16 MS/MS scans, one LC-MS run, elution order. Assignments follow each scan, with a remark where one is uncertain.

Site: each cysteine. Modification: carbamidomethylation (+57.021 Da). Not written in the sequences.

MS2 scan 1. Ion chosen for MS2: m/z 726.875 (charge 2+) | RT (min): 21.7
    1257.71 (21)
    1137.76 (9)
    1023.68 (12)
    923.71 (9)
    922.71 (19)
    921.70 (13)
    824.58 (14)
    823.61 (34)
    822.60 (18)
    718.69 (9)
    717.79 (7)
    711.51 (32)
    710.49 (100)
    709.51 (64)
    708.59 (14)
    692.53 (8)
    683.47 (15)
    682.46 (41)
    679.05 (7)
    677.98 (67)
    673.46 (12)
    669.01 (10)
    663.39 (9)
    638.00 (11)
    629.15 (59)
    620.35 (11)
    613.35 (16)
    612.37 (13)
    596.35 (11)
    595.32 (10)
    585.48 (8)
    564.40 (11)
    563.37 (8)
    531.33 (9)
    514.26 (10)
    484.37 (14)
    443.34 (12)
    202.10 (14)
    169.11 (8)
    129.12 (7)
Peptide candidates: {"NSNNTVIPQ[Deamidated]SHLK": "very likely"}
Cleavages seen: 8 of 12
Precursor neutral mass: 1451.735 Da
Residues whose order the peaks leave open: N1-S2, S10-K13
Interpreted peaks: 129.12 y1-H2O | 202.10 b2 | 484.37 y4 | 514.26 b5-NH3 | 531.33 b5 | 595.32 y5-H2O | 596.35 y5-NH3 | 612.37 b6-H2O | 613.35 y5 | 692.53 y6-H2O | 710.49 y6 | 711.51 y6 M+1 | 717.79 precursor-H2O++ | 822.60 b8-H2O | 823.61 y7 | 824.58 y7 M+1 | 922.71 y8 | 923.71 y8 M+1 | 1023.68 y9 | 1137.76 y10

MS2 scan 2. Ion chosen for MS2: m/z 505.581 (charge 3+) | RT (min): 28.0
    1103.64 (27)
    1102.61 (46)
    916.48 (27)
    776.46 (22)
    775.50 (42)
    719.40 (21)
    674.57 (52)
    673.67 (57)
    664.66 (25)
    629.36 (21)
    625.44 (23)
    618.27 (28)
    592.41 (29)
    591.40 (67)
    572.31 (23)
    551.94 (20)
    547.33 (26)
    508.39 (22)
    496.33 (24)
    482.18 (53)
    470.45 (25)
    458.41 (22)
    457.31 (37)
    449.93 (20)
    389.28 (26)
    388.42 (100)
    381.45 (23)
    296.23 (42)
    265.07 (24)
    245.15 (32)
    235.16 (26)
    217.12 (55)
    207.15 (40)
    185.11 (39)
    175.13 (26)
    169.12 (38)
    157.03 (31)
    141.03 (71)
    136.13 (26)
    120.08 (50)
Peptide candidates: {"APPFSVDNN[Deamidated]DGRPK": "toss-up", "APPFSVDN[Deamidated]NDGRPK": "toss-up"}
Precursor neutral mass: 1513.721 Da
Interpreted peaks (first sequence): 120.08 immonium F | 141.03 a2 | 169.12 b2 | 449.93 y12+++ or y8-H2O++ | 457.31 y4 | 482.18 y13+++ or b5-H2O | 508.39 y9++ | 551.94 y10++ | 572.31 y5 | 625.44 y11++ | 673.67 y12++ | 916.48 y8 | 1102.61 y10 | 1103.64 y10 M+1

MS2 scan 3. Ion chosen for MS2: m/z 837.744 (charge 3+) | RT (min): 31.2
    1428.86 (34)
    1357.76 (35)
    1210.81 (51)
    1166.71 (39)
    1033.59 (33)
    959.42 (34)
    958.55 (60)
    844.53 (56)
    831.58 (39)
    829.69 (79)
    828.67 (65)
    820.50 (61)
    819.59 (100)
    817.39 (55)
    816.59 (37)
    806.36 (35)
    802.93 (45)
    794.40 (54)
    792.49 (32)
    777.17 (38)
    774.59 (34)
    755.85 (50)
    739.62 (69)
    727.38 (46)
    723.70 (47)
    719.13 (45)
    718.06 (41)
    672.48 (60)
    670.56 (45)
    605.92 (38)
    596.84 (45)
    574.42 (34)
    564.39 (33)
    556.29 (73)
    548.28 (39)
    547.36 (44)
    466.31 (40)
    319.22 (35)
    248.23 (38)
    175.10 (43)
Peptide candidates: {"VENPTNHIQPTLAHNGDAGNPASR as its M+1 isotope": "very likely"}
Cleavages seen: 8 of 23
Precursor neutral mass: 2510.210 Da (M+1 peak)
Residues whose order the peaks leave open: V1-N3, P4-H7, I8-Q9, P10-L12, A13-H14, G16-D17, A18-S23
Interpreted peaks: 175.10 y1 | 672.48 y7 | 723.70 y21+++ | 739.62 y15++ | 777.17 b14++ | 792.49 b7 | 831.58 precursor-H2O+++ | 844.53 y9 | 958.55 y10 | 959.42 y10 M+1 | 1033.59 b9 | 1166.71 y12

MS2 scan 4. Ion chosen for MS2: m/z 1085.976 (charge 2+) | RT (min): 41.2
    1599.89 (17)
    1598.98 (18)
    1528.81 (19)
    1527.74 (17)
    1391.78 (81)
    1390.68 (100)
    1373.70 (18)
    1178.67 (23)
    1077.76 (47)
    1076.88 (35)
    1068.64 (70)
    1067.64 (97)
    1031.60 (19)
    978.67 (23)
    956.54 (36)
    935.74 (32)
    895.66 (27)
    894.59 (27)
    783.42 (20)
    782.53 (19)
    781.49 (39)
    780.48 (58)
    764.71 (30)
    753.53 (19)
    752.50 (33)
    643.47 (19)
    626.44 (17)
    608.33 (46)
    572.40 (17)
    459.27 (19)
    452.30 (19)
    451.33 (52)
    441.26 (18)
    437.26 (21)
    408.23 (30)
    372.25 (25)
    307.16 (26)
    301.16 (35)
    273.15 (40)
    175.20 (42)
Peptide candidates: {"NWTGIAHPDFHNGDAETCK as its M+1 isotope": "near certain"}
Cleavages seen: 11 of 18
Precursor neutral mass: 2169.937 Da (M+1 peak)
Residues whose order the peaks leave open: N1-W2, T3-G4, P8-D9, N12-D14, A15-E16, C18-K19
Interpreted peaks: 273.15 a2 | 301.16 b2 | 307.16 y2 | 408.23 y3 | 441.26 b4-H2O | 459.27 b4 | 572.40 b5 | 608.33 y5 | 626.44 b6-NH3 | 643.47 b6 | 752.50 a7 | 764.71 y13++ | 780.48 b7 or y7 | 894.59 y8 | 935.74 y17++ | 1031.60 y9 | 1076.88 precursor-H2O++ | 1178.67 y10 | 1373.70 b12-NH3 | 1390.68 y12 | 1391.78 y12 M+1 | 1527.74 y13 | 1528.81 y13 M+1

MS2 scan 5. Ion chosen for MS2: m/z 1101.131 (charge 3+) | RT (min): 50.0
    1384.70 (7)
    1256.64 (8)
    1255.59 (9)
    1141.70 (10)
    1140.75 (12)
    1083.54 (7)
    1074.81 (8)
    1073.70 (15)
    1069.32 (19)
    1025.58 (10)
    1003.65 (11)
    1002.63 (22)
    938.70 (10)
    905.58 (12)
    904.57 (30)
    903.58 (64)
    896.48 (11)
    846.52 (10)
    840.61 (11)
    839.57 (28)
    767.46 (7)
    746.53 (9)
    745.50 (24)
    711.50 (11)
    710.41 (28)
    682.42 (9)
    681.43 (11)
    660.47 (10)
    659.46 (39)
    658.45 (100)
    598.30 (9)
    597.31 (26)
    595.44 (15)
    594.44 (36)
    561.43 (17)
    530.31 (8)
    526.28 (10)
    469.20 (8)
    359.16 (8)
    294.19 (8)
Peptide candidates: {"DADSHALGEEDDENDQQNDEAVGTSPPGLM[Oxidation]K as its M+1 isotope": "near certain"}
Cleavages seen: 16 of 30
Precursor neutral mass: 3300.371 Da (M+1 peak)
Residues whose order the peaks leave open: D1-H5, N14-E20, P27-L29, M30-K31
Interpreted peaks: 294.19 y2 | 526.28 b5 | 561.43 y5 | 597.31 b6 | 598.30 b6 M+1 | 658.45 y6 | 659.46 y6 M+1 | 710.41 b7 | 711.50 b7 M+1 | 745.50 y7 | 746.53 y7 M+1 | 767.46 b8 | 846.52 y8 | 896.48 b9 | 903.58 y9 | 904.57 y9 M+1 | 1002.63 y10 | 1003.65 y10 M+1 | 1025.58 b10 | 1073.70 y11 | 1074.81 y11 M+1 | 1255.59 b12 | 1256.64 b12 M+1 | 1384.70 b13

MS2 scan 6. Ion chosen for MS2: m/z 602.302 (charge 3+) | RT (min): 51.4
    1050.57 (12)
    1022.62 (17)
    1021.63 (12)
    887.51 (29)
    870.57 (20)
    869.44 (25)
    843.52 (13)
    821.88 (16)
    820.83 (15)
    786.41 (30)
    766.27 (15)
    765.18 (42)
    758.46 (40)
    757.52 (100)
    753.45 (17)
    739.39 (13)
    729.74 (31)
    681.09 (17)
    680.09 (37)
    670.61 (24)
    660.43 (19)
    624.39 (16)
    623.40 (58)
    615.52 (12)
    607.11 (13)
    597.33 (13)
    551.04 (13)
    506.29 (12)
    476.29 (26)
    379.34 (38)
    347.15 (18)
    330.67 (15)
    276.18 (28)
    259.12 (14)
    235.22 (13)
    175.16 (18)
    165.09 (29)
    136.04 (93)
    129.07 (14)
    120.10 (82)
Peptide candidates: {"FQAVEETELSHSLASR as its M+1 isotope": "near certain"}
Cleavages seen: 6 of 15
Precursor neutral mass: 1803.884 Da (M+1 peak)
Residues whose order the peaks leave open: F1-Q2, V4-E5, T7-L9, S10-S15
Interpreted peaks: 120.10 immonium F | 175.16 y1 | 259.12 b2-NH3 | 276.18 b2 | 347.15 b3 | 379.34 y7++ | 551.04 y10++ | 615.52 y11++ | 680.09 y12++ or b12++ | 729.74 y13++ | 739.39 y7-H2O | 757.52 y7 | 758.46 y7 M+1 | 765.18 y14++

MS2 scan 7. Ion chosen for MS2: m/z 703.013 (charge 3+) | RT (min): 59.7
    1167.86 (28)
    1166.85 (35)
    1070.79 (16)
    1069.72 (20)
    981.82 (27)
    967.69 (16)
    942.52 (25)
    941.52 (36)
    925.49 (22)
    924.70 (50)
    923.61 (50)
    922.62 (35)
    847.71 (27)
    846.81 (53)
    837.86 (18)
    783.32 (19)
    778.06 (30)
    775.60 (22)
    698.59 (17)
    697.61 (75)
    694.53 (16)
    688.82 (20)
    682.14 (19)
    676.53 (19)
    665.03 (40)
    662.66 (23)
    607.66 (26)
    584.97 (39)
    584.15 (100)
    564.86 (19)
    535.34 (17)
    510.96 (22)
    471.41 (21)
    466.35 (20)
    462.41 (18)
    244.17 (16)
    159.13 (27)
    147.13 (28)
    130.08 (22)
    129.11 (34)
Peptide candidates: {"N[Deamidated]GDKHDDGTPFFVRPYIK": "very likely"}
Cleavages seen: 11 of 17
Precursor neutral mass: 2106.017 Da
Residues whose order the peaks leave open: G2-D3, G8-T9, R14-I17
Interpreted peaks: 129.11 y1-H2O | 147.13 y1 | 471.41 b9++ | 510.96 b10-H2O++ | 535.34 b5-H2O or y8++ | 564.86 y14+++ | 584.15 y9++ | 607.66 y15+++ | 665.03 y17+++ | 676.53 y5 | 775.60 y6 | 778.06 y13++ | 783.32 b7 | 846.81 y14++ | 922.62 y7 | 941.52 b9 | 942.52 b9 M+1 | 1069.72 y8 | 1070.79 y8 M+1 | 1166.85 y9 | 1167.86 y9 M+1

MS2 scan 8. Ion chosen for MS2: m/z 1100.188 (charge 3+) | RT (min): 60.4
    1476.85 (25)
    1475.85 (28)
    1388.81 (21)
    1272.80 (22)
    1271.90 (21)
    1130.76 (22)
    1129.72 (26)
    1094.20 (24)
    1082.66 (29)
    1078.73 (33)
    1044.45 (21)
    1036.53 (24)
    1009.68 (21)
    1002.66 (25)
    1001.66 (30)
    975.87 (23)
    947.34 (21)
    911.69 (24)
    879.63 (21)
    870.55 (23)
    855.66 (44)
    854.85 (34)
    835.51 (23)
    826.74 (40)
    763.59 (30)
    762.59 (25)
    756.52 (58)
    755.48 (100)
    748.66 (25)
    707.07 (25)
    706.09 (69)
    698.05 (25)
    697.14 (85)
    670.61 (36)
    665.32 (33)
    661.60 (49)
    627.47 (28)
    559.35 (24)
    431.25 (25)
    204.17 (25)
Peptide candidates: {"SRPELHDAAM[Oxidation]QSAIQGLSGSDGAMDPVGAHFK as its M+2 isotope": "very likely"}
Cleavages seen: 14 of 31
Precursor neutral mass: 3297.542 Da (M+2 peak)
Residues whose order the peaks leave open: S1-D7, A8-S12, G19-D21, G22-A23, P26-V27, G28-A29, H30-K32
Interpreted peaks: 431.25 y3 | 559.35 y5 | 670.61 b12++ | 706.09 b13++ | 755.48 y7 | 756.52 y7 M+1 | 762.59 b14++ | 826.74 b15++ | 835.51 b7 | 854.85 b16++ | 870.55 y8 | 911.69 b17++ | 1001.66 y9 | 1129.72 y11 | 1130.76 y11 M+1 | 1271.90 b25++ | 1388.81 y14 | 1475.85 y15 | 1476.85 y15 M+1

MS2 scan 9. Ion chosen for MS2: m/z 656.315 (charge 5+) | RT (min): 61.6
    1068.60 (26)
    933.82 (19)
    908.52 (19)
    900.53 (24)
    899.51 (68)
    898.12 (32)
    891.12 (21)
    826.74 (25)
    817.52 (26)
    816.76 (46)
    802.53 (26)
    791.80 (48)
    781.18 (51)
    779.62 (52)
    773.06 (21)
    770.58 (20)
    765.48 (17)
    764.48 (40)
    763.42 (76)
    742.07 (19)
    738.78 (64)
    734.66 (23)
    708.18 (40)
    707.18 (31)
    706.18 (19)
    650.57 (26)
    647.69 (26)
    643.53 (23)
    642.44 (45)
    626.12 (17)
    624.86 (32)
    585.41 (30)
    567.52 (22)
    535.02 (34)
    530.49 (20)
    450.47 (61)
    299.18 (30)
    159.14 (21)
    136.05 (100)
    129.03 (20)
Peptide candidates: {"YYAAAHNLRPQQFAYAYDANGKPMSWSR as its M+1 isotope": "very likely"}
Cleavages seen: 8 of 27
Precursor neutral mass: 3276.539 Da (M+1 peak)
Residues whose order the peaks leave open: Y1-L8, R9-F13, D18-K22, P23-M24, S25-R28
Interpreted peaks: 136.05 immonium Y | 159.14 immonium W | 299.18 a2 | 535.02 y4 | 624.86 y11++ | 742.07 y13++ | 763.42 y6 | 764.48 y6 M+1 | 781.18 b13++ | 791.80 y20+++ | 816.76 b14++ | 898.12 b15++ | 933.82 b16++

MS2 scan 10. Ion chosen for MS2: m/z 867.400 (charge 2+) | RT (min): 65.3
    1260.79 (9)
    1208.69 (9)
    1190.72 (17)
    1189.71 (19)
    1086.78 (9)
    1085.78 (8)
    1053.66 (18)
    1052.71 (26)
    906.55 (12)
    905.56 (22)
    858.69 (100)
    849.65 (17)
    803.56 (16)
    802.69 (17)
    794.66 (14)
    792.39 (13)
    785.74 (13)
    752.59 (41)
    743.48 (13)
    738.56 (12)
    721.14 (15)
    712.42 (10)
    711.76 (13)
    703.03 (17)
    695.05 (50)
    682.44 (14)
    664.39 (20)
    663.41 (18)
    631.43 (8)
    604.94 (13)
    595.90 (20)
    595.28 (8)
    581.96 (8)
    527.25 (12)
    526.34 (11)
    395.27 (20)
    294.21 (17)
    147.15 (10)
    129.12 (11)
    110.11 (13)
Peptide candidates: {"ETN[Deamidated]GAAHFLEHMTFK": "near certain"}
Cleavages seen: 12 of 14
Precursor neutral mass: 1732.785 Da
Residues whose order the peaks leave open: E1-T2, G4-A5
Interpreted peaks: 110.11 immonium H | 129.12 y1-H2O | 147.15 y1 | 294.21 y2 | 395.27 y3 | 526.34 y4 | 527.25 b6-H2O | 595.28 y9++ | 604.94 b11++ | 663.41 y5 | 664.39 b7-H2O | 682.44 b7 | 695.05 y12++ | 721.14 b13++ | 743.48 y13-H2O++ | 752.59 y13++ | 792.39 y6 | 858.69 precursor-H2O++ | 905.56 y7 | 906.55 y7 M+1 | 1052.71 y8 | 1053.66 y8 M+1 | 1189.71 y9 | 1190.72 y9 M+1 | 1208.69 b11 | 1260.79 y10

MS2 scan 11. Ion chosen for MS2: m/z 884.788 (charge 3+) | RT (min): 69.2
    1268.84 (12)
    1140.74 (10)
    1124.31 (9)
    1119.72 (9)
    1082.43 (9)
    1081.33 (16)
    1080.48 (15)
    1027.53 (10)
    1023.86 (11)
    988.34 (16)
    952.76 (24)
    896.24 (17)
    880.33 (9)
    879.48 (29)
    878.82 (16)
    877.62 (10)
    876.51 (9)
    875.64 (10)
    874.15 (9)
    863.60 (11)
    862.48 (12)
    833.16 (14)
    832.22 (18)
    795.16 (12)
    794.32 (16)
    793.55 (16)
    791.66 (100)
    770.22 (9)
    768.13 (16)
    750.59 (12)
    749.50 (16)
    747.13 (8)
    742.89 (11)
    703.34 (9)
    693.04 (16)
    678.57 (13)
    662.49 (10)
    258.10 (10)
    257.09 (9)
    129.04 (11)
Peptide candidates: {"ASN[Deamidated]DRLQIQLQHEQQLAANFAQK": "toss-up", "ASNDRLQIQ[Deamidated]LQHEQQLAANFAQK": "long shot", "ASNDRLQ[Deamidated]IQLQHEQQLAANFAQK": "long shot"}
Precursor neutral mass: 2651.342 Da
Interpreted peaks (first sequence): 257.09 b3-NH3 or y2-H2O | 678.57 y6 | 693.04 y12++ | 703.34 b12++ | 749.50 y7 | 768.13 b13++ | 832.22 b14++ | 862.48 y8 | 877.62 y15++ | 896.24 b15++ | 952.76 b16++ | 988.34 b17++ | 1023.86 b18++ | 1027.53 b9 | 1080.48 b19++ | 1140.74 b10 | 1268.84 b11

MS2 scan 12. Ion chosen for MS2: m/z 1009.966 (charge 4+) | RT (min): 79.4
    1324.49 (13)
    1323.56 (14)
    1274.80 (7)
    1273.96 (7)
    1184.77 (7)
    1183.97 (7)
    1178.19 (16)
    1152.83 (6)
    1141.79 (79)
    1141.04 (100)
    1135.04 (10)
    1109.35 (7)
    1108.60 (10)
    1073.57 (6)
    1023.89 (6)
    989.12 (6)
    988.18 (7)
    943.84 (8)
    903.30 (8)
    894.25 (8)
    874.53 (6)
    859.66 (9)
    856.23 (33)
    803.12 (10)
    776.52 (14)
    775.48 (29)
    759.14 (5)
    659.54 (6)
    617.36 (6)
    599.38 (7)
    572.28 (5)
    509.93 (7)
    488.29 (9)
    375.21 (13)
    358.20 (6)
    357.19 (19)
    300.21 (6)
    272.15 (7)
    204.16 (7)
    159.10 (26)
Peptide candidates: {"TSWLEPPQEVESGHGVAEGDDLSVAAAEYHVPETEDGK as its M+1 isotope": "very likely"}
Cleavages seen: 10 of 37
Precursor neutral mass: 4035.835 Da (M+1 peak)
Residues whose order the peaks leave open: T1-W3, P7-A17, E18-G19, D20-V24, A25-H30, P32-D36, G37-K38
Interpreted peaks: 159.10 immonium W | 204.16 y2 | 357.19 b3-H2O | 358.20 b3-H2O M+1 | 375.21 b3 | 488.29 b4 | 599.38 b5-H2O | 617.36 b5 | 759.14 y14++ | 775.48 y7 | 776.52 y7 M+1 | 874.53 y8 | 903.30 b17++ | 1023.89 y19++ | 1108.60 y32+++

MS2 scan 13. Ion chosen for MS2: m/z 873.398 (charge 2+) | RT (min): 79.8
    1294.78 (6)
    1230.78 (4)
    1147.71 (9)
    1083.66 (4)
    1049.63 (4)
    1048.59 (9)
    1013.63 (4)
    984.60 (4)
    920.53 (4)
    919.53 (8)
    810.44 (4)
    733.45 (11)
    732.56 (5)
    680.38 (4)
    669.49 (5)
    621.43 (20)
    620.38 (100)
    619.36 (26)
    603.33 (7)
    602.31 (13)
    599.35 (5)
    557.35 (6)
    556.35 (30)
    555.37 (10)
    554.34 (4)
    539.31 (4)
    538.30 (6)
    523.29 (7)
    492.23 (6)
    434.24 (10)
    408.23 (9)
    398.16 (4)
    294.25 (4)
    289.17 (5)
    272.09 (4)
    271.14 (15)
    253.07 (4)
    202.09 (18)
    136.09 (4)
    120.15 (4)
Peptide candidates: {"NSSYFVEWIPN[Deamidated]NM[Oxidation]K": "likely", "NSSYFVEWIPNN[Deamidated]M[Oxidation]K": "long shot"}
Precursor neutral mass: 1744.781 Da
Interpreted peaks (first sequence): 120.15 immonium F | 136.09 immonium Y | 202.09 b2 | 271.14 b3-H2O | 289.17 b3 | 294.25 y2 | 408.23 y3 | 434.24 b4-H2O | 523.29 y4 | 599.35 b5 | 602.31 y5-H2O | 620.38 y5 | 621.43 y5 M+1 | 680.38 b6-H2O | 733.45 y6 | 810.44 b7-NH3 | 919.53 y7 | 920.53 y7 M+1 | 1013.63 b8 | 1048.59 y8 | 1049.63 y8 M+1 | 1147.71 y9 | 1294.78 y10

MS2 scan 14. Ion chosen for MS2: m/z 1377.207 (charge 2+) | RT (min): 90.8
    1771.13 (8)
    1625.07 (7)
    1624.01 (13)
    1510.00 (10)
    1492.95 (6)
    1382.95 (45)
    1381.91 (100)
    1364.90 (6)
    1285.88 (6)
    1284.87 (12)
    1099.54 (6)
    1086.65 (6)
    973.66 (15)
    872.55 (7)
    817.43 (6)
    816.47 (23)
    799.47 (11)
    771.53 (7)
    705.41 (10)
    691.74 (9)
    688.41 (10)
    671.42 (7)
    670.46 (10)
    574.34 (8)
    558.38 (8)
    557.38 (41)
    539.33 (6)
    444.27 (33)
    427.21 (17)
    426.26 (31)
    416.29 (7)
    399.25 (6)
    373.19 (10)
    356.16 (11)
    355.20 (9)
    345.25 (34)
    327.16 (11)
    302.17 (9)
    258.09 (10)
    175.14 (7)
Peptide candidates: {"SVDAAIPEEAFNQPPTLTTTLPN[Deamidated]GIR": "near certain"}
Cleavages seen: 15 of 25
Precursor neutral mass: 2752.399 Da
Residues whose order the peaks leave open: S1-D3, I6-A10, P15-T16, L21-N23, G24-I25
Interpreted peaks: 175.14 y1 | 302.17 b3 | 327.16 y3-H2O | 345.25 y3 | 355.20 b4-H2O | 356.16 b4-NH3 | 373.19 b4 | 416.29 a5 | 426.26 b5-H2O | 444.27 b5 | 557.38 y5 or b6 | 670.46 y6 | 691.74 y13++ | 771.53 y7 | 872.55 y8 | 973.66 y9 | 1086.65 y10 | 1284.87 y12 | 1285.88 y12 M+1 | 1364.90 y13-NH3 | 1381.91 y13 | 1382.95 y13 M+1 | 1492.95 y14-NH3 | 1510.00 y14 | 1624.01 y15 | 1625.07 y15 M+1 | 1771.13 y16

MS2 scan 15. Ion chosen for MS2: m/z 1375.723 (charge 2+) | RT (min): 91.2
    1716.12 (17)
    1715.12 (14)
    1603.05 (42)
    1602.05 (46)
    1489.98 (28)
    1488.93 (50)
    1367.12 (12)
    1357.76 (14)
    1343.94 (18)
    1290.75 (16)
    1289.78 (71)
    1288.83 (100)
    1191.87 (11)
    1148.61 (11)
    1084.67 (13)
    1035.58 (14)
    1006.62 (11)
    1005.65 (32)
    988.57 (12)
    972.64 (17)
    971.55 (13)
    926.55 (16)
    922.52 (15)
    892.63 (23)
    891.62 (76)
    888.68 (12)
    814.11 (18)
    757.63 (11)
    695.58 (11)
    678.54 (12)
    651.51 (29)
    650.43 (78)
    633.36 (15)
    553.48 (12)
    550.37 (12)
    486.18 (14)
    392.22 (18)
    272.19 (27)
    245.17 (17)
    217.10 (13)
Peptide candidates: {"M[Oxidation]PFASSGGGNLLLLSPSVNPGSPPAIPR as its M+1 isotope": "near certain"}
Cleavages seen: 15 of 27
Precursor neutral mass: 2749.431 Da (M+1 peak)
Residues whose order the peaks leave open: M1-P2, A4-S5, S6-G9, L14-S15, S17-V18, P20-S22, P24-I26, P27-R28
Interpreted peaks: 217.10 a2 | 245.17 b2 | 272.19 y2 | 392.22 b3 | 550.37 b5 | 553.48 y5 | 650.43 y6 | 651.51 y6 M+1 | 891.62 y9 | 892.63 y9 M+1 | 922.52 b10 | 971.55 y19++ | 988.57 y10-NH3 | 1005.65 y10 | 1006.62 y10 M+1 | 1035.58 b11 | 1148.61 b12 | 1191.87 y12 | 1288.83 y13 | 1289.78 y13 M+1 | 1357.76 b14-NH3 | 1367.12 precursor-NH3++ | 1488.93 y15 | 1489.98 y15 M+1 | 1602.05 y16 | 1603.05 y16 M+1 | 1715.12 y17 | 1716.12 y17 M+1

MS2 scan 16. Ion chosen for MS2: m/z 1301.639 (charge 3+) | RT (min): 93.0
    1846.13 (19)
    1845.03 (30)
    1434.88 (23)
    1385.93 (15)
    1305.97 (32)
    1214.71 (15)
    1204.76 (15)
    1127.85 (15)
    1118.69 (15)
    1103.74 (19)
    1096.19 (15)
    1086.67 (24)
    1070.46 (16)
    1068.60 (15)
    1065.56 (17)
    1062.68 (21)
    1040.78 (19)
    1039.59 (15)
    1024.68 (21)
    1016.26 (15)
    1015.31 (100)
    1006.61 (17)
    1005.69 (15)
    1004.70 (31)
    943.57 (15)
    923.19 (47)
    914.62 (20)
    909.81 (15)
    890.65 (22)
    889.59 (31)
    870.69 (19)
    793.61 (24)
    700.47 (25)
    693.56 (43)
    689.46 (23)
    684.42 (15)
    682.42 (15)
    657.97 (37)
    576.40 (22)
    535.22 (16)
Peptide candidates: {"EEALKEPAAMVEAVMATVWPQNAETTVDSLLSQGER as its M+2 isotope": "very likely"}
Cleavages seen: 11 of 35
Precursor neutral mass: 3901.895 Da (M+2 peak)
Residues whose order the peaks leave open: E1-E6, P7-T17, V18-W19, P20-A23, S29-L30, S32-R36
Interpreted peaks: 576.40 y5 | 682.42 b6-H2O | 689.46 y6 | 700.47 b6 | 889.59 y8 | 890.65 y8 M+1 | 923.19 y17++ | 1004.70 y9 | 1005.69 y9 M+1 | 1065.56 y19++ | 1068.60 b20-H2O++ | 1086.67 y10-NH3 | 1103.74 y10 | 1204.76 y11 | 1305.97 y12 | 1434.88 y13 | 1845.03 y17 | 1846.13 y17 M+1

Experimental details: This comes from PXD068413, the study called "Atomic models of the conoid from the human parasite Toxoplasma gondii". The sample was sourced from Toxoplasma gondii. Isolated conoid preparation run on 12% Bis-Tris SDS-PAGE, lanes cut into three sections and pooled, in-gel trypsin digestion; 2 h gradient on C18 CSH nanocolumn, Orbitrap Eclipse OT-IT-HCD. The digestion used trypsin. Data were collected on Orbitrap Eclipse. MS2 resolution: low (0.5 m/z tolerance).